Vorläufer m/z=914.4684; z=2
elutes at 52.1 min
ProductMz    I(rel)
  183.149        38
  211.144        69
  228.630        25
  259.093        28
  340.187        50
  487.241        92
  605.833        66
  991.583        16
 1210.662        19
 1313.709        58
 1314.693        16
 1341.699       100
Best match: LIDHRLELYGMPLEE
Conf.: possible, 60%
Peaks accounted for:
183.149,int(PL-CO)
211.144,int(PL)
259.093,y2-H2O
340.187,int(PLE)
487.241,y4
605.833,b10 2+
1210.662,b10
1313.709,a11
1341.699,b11

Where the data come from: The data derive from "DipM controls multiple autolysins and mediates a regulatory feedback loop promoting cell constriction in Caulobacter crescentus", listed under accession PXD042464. The sample was prepared from Caulobacter vibrioides. Sample details: strain: NA1000 derivative; material: cells; extract: anti-FLAG co-immunoprecipitation after formaldehyde crosslinking. The protein sample was treated with trypsin for digestion. Acquired on Q Exactive Plus with HCD.